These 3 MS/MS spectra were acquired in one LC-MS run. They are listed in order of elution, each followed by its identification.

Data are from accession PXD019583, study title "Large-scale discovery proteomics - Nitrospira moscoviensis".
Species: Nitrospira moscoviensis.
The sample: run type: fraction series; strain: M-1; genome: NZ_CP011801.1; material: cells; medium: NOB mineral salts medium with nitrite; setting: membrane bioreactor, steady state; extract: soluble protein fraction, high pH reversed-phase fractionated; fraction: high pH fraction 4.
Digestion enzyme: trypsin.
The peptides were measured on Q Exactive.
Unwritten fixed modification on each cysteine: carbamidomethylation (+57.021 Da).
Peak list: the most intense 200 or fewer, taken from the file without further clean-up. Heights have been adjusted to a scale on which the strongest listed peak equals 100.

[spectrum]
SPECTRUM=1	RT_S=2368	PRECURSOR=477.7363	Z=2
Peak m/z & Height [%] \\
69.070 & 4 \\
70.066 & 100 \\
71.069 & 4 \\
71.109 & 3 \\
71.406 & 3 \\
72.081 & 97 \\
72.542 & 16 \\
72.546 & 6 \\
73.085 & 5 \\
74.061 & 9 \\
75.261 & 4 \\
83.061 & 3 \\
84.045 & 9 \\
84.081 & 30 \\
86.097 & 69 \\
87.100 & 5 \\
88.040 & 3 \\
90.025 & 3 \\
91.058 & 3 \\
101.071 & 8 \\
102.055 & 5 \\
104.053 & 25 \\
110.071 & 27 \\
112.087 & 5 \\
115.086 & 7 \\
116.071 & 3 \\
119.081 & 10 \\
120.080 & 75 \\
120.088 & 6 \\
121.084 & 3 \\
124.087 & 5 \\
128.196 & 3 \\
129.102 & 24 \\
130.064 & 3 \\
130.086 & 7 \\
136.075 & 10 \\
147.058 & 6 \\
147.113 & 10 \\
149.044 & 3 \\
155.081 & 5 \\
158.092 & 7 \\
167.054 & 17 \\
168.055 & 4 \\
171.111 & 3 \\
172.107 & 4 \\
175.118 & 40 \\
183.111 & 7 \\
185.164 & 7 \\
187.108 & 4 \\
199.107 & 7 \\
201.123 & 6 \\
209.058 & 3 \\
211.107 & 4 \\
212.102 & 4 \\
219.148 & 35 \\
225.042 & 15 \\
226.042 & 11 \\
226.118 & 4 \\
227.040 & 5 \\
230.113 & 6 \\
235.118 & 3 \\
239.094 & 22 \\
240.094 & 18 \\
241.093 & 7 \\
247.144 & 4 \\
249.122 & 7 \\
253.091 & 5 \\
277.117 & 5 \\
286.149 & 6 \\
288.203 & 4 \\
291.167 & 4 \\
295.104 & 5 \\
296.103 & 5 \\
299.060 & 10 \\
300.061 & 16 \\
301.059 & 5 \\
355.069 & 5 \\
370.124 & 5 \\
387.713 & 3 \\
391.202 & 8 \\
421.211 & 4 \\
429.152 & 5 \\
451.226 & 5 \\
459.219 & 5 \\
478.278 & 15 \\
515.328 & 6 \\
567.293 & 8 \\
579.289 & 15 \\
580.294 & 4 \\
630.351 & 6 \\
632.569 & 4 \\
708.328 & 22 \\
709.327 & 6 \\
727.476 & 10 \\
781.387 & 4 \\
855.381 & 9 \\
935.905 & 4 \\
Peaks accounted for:
175.118: y1 +R
451.226: y3 +FE
579.289: y4 +Q
708.328: y5 +E
855.381: y6 +F
247.144: b2 +VF
158.092: y1-NH3
286.149: y2-H2O
219.148: a2
72.081: imm. V
84.045: imm. E-H2O
101.071: imm. Q
102.055: imm. E
112.087: imm. R-NH3
120.080: imm. F
73.085: imm. V iso1
121.084: imm. F iso1
580.294: y4 iso1
709.327: y5 iso1
Possible identities:
  VFEQFER [highly likely, 90%]
Formula: C44H63N11O13
Bonds covered: 5 of 6
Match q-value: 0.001
Measured neutral mass: 953.458 Da
Order not shown by the fragments: F5-E6

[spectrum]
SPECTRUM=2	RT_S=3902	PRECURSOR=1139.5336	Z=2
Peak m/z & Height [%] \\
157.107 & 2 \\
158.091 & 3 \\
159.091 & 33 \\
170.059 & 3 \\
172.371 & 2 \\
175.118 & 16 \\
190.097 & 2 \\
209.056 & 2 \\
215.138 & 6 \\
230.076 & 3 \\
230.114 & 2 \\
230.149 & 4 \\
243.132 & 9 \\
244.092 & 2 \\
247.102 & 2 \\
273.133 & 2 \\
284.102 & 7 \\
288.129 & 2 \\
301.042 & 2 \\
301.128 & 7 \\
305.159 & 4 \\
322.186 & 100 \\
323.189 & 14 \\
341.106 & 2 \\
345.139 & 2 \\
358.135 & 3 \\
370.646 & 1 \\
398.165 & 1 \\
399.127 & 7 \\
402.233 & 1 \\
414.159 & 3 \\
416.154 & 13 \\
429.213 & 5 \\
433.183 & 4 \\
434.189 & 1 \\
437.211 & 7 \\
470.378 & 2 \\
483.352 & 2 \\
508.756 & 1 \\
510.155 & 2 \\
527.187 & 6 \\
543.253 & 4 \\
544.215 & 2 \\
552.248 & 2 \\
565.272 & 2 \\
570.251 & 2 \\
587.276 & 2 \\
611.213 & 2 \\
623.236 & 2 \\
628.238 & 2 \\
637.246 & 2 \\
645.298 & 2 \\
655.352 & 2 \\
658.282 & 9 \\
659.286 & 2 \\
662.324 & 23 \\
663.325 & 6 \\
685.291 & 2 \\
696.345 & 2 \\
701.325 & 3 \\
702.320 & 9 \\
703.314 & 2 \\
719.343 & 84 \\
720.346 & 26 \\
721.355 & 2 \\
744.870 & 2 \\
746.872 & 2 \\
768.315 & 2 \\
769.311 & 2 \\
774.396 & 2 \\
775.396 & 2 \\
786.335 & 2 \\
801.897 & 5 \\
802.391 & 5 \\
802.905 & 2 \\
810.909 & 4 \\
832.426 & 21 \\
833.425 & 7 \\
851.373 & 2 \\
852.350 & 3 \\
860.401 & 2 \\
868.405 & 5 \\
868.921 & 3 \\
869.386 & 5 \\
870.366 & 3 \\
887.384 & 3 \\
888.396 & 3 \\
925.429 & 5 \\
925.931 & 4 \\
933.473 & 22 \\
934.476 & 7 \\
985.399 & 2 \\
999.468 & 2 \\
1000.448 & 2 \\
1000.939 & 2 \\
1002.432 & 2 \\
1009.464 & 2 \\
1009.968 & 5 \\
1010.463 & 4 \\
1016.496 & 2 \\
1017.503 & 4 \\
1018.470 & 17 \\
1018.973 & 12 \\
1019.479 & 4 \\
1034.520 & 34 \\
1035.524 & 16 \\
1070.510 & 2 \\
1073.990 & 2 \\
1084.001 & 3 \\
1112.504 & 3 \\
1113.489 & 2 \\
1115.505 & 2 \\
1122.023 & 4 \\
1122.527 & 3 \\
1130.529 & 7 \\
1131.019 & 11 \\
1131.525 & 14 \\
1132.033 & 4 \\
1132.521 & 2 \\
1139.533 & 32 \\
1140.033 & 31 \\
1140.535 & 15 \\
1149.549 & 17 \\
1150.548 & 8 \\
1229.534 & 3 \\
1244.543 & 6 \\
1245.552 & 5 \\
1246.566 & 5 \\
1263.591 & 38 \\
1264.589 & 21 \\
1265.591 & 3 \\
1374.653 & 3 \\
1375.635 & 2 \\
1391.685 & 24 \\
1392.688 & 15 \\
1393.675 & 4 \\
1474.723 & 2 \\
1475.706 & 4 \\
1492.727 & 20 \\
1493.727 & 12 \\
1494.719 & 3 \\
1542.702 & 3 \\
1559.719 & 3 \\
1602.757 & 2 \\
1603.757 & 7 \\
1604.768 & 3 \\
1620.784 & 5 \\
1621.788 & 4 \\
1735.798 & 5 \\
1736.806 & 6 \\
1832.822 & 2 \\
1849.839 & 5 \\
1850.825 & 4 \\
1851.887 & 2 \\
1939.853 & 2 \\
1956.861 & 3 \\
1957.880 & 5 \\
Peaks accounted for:
175.118: y1 +R
322.186: y2 +F
437.211: y3 +D
565.272: y4 +Q
662.324: y5 +P
719.343: y6 +G
832.426: y7 +I
933.473: y8 +T
1034.520: y9 +T
1149.549: y10 +D
1263.591: y11 +N
1391.685: y12 +K
696.345: y12++
1492.727: y13 +T
746.872: y13++
1620.784: y14 +Q
1735.798: y15 +D
868.405: y15++
1849.839: y16 +N
925.429: y16++
1018.470: y17++ +W
243.132: b2 +LE
429.213: b3 +W
543.253: b4 +N
658.282: b5 +D
786.335: b6 +Q
887.384: b7 +T
1244.543: b10 +KND
1559.719: b13 +TTI
1956.861: b17
157.107: y1-H2O
158.091: y1-NH3
305.159: y2-NH3
645.298: y5-NH3
701.325: y6-H2O
702.320: y6-NH3
1017.503: y9-NH3
508.756: y9-H2O++
1246.566: y11-NH3
1374.653: y12-NH3
1474.723: y13-H2O
1475.706: y13-NH3
1602.757: y14-H2O
1603.757: y14-NH3
801.897: y14-H2O++
1832.822: y16-NH3
1009.464: y17-H2O++
1009.968: y17-NH3++
1073.990: y18-H2O++
768.315: b6-H2O
769.311: b6-NH3
870.366: b7-NH3
1112.504: b9-NH3
1542.702: b13-NH3
1939.853: b17-NH3
215.138: a2
1130.529: p-H2O++
1131.019: p-NH3++
1139.533: p++
230.076: int. ND
230.114: int. QT
230.149: int. TK
244.092: int. DQ
273.133: int. WN-CO
301.128: int. WN
345.139: int. DQT
358.135: int. NDQ
398.165: int. GPQD
416.154: int. WND
544.215: int. WNDQ
159.091: imm. W
323.189: y2 iso1
659.286: b5 iso1
663.325: y5 iso1
720.346: y6 iso1
721.355: y6 iso2
833.425: y7 iso1
925.931: y16++ iso1
934.476: y8 iso1
1010.463: y17-NH3++ iso1
1018.973: y17++ iso1
1019.479: y17++ iso2
1035.524: y9 iso1
1131.525: p-NH3++ iso1
1132.033: p-NH3++ iso2
1140.033: p++ iso1
1140.535: p++ iso2
1150.548: y10 iso1
1245.552: b10 iso1
1264.589: y11 iso1
1265.591: y11 iso2
1392.688: y12 iso1
1493.727: y13 iso1
1494.719: y13 iso2
1604.768: y14-NH3 iso1
1621.788: y14 iso1
1736.806: y15 iso1
1957.880: b17 iso1
Possible identities:
  LEWNDQTKNDTTIGPQDFR [almost certain, 99%]
Formula: C98H148N28O35
Bonds covered: 17 of 18
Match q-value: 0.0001
Measured neutral mass: 2277.053 Da
Order not shown by the fragments: L1-E2

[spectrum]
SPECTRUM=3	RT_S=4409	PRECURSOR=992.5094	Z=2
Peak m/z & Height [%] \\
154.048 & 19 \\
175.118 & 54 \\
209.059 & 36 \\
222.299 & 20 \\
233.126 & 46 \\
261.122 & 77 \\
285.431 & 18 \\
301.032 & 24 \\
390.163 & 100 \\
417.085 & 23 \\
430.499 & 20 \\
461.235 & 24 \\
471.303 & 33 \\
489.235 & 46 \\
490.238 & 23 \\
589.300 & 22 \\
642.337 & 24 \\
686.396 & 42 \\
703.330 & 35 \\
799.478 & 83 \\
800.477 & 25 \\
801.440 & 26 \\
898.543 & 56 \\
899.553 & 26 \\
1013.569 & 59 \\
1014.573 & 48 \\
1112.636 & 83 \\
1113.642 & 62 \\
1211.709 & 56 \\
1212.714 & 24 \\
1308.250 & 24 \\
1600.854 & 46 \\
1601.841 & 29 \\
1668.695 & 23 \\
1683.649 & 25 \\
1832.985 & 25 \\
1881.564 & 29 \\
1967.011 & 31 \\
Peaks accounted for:
175.118: y1 +R
471.303: y4 +PAK
686.396: y6 +SQ
799.478: y7 +L
898.543: y8 +V
1013.569: y9 +D
1112.636: y10 +V
1211.709: y11 +V
1600.854: y14 +PYE
233.126: int. YP-CO
261.122: int. YP
390.163: int. PYE
489.235: int. PYEV
703.330: int. PYEVVD
490.238: int. PYEV iso1
800.477: y7 iso1
899.553: y8 iso1
1014.573: y9 iso1
1113.642: y10 iso1
1212.714: y11 iso1
Possible identities:
  YGYPYEVVDVLSQPAKR [almost certain, 99%]
Formula: C92H138N22O27
Bonds covered: 9 of 16
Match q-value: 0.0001
Measured neutral mass: 1983.004 Da
Order not shown by the fragments: Y1-Y3, P4-E6, S12-Q13, P14-K16